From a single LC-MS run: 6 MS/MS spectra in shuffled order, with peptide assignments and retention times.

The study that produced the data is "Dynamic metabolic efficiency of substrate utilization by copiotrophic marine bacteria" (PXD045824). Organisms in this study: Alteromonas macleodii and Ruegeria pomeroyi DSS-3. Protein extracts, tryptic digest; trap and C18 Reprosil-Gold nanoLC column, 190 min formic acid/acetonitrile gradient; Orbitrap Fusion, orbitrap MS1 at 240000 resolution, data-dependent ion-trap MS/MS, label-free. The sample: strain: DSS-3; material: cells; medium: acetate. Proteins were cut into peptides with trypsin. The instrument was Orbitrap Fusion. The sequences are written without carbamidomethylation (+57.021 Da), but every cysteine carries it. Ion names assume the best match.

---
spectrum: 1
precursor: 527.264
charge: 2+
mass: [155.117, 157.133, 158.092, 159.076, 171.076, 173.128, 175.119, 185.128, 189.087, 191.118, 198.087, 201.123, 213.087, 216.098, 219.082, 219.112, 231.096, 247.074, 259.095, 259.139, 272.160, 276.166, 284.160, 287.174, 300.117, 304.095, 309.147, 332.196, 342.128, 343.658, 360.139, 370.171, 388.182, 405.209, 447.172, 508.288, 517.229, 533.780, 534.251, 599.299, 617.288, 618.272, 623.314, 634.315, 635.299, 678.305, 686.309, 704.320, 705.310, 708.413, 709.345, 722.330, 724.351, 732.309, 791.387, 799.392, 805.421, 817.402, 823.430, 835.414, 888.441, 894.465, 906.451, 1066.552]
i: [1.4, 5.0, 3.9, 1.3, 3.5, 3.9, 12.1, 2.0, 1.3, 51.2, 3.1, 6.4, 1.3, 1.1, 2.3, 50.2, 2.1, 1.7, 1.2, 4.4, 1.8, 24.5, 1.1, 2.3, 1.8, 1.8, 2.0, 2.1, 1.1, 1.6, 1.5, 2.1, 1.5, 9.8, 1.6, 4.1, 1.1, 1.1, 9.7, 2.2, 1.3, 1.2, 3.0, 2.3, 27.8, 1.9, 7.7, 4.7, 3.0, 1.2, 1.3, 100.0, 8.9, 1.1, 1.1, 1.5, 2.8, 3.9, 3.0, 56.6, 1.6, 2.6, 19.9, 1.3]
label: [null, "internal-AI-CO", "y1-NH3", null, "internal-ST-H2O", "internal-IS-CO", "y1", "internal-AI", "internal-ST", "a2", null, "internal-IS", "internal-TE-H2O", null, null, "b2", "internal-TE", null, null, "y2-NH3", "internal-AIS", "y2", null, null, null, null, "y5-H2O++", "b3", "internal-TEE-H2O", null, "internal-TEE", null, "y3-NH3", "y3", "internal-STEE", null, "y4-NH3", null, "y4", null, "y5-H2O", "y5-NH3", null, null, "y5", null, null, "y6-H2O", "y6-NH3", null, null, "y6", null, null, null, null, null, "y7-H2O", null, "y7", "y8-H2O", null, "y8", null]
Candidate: FAISTEETR
Match confidence: 0.99
Recorded at 58.6 min

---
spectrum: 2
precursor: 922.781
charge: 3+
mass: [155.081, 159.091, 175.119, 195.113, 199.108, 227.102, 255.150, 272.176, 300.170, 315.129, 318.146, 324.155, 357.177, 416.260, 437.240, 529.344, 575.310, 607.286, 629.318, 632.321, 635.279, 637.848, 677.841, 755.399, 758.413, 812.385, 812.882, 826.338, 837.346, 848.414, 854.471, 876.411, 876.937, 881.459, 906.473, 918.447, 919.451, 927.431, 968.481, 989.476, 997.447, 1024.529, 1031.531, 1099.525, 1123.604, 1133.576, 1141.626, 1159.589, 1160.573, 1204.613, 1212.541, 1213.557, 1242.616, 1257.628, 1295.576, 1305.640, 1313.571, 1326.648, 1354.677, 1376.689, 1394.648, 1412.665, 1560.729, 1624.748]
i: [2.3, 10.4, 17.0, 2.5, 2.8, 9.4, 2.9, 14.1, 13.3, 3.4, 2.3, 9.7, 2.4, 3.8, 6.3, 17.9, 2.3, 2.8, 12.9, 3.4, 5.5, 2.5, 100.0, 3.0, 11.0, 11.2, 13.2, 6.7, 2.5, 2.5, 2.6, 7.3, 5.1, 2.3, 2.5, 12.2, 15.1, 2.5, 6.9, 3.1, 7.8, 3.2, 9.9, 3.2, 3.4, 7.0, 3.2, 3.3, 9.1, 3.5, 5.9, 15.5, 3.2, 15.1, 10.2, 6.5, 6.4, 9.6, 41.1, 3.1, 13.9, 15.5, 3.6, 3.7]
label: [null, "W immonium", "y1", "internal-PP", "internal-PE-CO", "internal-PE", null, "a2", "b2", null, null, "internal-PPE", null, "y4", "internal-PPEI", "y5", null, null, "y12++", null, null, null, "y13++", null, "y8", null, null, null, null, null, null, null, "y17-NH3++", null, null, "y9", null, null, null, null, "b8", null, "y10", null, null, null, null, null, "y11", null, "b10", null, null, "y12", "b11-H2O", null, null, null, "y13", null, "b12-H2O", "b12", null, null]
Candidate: WLITCDHATNTVPPEICGGDLGLAR
Match confidence: 0.99
Recorded at 106.9 min

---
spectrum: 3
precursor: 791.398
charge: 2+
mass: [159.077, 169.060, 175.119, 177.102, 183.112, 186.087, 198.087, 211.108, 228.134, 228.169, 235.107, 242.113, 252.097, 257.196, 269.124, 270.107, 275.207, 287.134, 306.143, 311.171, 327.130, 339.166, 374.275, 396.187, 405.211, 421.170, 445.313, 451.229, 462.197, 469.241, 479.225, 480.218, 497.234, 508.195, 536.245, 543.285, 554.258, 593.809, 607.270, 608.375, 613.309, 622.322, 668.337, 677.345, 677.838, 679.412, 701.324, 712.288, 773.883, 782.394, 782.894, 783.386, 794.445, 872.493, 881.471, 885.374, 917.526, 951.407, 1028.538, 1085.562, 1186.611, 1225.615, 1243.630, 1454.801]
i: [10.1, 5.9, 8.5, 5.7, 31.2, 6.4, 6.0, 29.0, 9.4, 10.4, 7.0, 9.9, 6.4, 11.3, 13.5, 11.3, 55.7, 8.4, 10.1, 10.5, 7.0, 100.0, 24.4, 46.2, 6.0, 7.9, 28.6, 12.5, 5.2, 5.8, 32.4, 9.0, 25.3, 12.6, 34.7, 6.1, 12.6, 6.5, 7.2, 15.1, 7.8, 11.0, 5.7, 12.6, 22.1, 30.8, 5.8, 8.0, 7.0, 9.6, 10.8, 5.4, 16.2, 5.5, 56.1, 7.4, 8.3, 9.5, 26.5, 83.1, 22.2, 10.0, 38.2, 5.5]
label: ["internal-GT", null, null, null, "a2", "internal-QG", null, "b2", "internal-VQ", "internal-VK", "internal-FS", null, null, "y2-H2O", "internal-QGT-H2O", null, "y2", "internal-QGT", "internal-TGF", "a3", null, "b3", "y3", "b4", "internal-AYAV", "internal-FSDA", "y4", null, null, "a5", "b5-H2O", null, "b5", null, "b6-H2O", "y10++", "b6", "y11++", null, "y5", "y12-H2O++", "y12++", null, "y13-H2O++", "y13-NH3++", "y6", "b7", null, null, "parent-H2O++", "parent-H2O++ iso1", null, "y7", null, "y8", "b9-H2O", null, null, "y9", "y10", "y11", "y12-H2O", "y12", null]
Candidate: [Gln->pyro-Glu]-QVQGTGFSDAYAVKK
Match confidence: 0.99
Recorded at 72.5 min

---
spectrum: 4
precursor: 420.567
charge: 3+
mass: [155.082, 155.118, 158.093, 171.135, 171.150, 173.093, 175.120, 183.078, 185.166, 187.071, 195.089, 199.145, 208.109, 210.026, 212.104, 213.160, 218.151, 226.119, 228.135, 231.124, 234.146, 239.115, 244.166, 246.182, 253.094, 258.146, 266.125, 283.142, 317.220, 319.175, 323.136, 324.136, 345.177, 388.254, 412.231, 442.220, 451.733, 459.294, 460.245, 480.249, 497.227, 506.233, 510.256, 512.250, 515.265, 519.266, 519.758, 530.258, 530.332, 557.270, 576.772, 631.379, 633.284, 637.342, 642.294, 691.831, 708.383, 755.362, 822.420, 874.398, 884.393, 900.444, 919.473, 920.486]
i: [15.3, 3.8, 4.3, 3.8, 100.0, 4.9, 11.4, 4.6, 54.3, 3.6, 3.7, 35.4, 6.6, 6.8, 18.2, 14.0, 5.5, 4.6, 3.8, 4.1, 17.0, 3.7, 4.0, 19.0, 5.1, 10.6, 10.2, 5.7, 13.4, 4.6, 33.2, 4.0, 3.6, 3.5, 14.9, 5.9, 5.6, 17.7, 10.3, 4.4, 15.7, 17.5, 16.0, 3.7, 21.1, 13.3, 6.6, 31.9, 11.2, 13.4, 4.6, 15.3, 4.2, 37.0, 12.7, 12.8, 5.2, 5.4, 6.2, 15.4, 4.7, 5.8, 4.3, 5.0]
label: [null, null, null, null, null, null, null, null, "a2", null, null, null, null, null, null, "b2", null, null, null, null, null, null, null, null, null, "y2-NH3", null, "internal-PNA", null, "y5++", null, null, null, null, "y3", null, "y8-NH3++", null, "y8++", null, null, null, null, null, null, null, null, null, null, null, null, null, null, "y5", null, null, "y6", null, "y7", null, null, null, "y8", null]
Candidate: LVQPNAPQHQK
Match confidence: 0.99
Recorded at 34.0 min

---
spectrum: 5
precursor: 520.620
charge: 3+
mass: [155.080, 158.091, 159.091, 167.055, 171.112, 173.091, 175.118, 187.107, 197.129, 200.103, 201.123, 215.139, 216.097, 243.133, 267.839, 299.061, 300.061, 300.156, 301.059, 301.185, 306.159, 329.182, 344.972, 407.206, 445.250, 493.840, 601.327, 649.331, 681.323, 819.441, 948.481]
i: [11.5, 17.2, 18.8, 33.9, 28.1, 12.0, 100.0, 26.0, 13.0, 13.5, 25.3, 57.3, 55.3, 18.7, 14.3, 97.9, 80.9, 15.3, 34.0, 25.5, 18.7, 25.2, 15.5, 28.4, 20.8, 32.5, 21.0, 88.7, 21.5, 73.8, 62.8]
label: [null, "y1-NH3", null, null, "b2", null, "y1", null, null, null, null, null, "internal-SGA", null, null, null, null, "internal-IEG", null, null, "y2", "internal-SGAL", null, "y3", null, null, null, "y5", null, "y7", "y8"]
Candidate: AVSGALIEGIELTMR
Match confidence: 0.99
Recorded at 124.8 min

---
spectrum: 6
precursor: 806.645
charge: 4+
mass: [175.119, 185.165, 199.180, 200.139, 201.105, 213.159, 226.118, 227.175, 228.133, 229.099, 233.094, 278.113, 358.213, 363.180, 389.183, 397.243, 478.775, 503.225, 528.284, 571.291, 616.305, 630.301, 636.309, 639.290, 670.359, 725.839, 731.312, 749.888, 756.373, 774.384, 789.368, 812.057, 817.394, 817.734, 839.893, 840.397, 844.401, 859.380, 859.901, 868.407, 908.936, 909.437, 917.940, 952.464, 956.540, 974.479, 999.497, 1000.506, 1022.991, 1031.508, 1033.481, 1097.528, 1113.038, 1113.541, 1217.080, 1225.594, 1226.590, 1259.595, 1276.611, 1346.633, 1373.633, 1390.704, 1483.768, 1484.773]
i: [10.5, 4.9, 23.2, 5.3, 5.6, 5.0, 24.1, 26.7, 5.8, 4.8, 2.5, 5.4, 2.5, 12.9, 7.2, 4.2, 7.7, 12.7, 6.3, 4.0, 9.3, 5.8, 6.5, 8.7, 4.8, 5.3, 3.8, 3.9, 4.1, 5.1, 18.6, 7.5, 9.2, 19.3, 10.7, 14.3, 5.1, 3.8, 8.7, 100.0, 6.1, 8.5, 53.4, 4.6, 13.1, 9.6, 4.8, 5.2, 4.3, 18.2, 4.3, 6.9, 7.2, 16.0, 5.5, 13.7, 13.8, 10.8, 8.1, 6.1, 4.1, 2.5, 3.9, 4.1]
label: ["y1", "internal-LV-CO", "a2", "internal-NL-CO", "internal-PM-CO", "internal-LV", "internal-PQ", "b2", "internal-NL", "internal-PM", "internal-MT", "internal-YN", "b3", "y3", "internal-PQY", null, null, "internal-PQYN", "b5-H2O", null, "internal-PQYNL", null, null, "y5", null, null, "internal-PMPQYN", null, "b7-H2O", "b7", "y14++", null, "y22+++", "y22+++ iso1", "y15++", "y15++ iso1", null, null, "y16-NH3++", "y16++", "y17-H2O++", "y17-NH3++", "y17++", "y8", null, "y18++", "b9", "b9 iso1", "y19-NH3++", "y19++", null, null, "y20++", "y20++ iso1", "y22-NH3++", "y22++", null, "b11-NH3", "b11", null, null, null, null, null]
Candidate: LLMTSPMPQYNLVGTGAPRDELAEFEGMR
Match confidence: 0.99
Recorded at 123.0 min